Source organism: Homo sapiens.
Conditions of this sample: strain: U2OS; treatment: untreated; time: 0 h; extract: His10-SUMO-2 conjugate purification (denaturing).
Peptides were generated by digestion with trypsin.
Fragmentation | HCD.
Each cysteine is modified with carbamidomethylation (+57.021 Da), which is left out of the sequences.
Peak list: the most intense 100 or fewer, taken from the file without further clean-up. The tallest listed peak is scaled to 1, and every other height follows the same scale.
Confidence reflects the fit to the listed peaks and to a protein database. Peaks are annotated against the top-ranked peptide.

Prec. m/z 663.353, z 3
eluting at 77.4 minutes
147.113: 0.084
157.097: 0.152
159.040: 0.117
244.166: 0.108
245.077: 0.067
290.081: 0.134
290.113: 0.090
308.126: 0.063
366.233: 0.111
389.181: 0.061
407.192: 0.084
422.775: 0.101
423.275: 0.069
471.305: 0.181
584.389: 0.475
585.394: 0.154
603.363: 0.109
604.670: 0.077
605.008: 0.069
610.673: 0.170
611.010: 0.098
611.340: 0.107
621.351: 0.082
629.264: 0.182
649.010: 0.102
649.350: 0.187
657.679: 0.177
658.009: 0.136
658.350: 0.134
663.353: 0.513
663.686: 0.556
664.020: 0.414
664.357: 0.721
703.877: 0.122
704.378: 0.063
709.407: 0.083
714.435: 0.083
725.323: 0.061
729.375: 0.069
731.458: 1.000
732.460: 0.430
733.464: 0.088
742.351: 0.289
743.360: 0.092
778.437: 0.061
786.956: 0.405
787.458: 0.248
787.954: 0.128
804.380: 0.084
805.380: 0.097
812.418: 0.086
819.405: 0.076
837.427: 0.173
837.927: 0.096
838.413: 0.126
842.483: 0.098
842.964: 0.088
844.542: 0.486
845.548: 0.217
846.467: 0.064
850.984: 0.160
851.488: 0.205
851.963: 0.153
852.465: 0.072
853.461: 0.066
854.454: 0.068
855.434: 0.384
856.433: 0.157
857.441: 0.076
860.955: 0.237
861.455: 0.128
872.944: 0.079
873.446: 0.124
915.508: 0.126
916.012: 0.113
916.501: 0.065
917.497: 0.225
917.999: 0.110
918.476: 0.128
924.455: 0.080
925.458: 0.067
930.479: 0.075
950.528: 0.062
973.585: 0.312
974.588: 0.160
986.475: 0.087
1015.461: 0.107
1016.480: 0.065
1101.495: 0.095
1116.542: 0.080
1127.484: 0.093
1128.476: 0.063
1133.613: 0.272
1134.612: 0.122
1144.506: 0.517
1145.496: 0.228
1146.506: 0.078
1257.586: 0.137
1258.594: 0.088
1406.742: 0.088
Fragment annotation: {"147.113": "y1", "159.040": "b1", "244.166": "y2", "290.081": "internal CE", "366.233": "y6^2", "422.775": "y7^2", "423.275": "y7^2 iso1", "471.305": "y4", "584.389": "y5", "585.394": "y5 iso1", "610.673": "y15^3", "611.010": "y15^3 iso1", "611.340": "y15^3 iso2", "629.264": "b5", "657.679": "precursor-NH3^3", "658.009": "precursor-NH3^3 iso1", "663.353": "precursor^3", "663.686": "precursor^3 iso1", "664.020": "precursor^3 iso2", "664.357": "precursor^3 iso3", "714.435": "y6-NH3", "725.323": "b6-NH3", "731.458": "y6", "732.460": "y6 iso1", "733.464": "y6 iso2", "742.351": "b6", "743.360": "b6 iso1", "778.437": "y13-NH3^2", "786.956": "y13^2", "787.458": "y13^2 iso1", "787.954": "y13^2 iso2", "837.427": "b13^2", "837.927": "b13^2 iso1", "838.413": "b7-NH3", "844.542": "y7", "845.548": "y7 iso1", "850.984": "y14^2", "851.488": "y14^2 iso1", "855.434": "b7", "856.433": "b7 iso1", "857.441": "b7 iso2", "872.944": "b14^2", "873.446": "b14^2 iso1", "915.508": "y15^2", "916.012": "y15^2 iso1", "973.585": "y8", "974.588": "y8 iso1", "1015.461": "b8", "1127.484": "b9-NH3", "1133.613": "y9", "1134.612": "y9 iso1", "1144.506": "b9", "1257.586": "b10", "1258.594": "b10 iso1"}
Peptide: [Carbamyl]-DEQGRLLCELFIRAPK
Certainty: high, 99%
Modified residues: carbamylation on the N-terminus; Theoretical neutral mass: 1987.0309 Da; Share of listed intensity explained: 72%; From protein: Protein polybromo-1 (PBRM1, Q86U86); Measured neutral mass: 1987.037 Da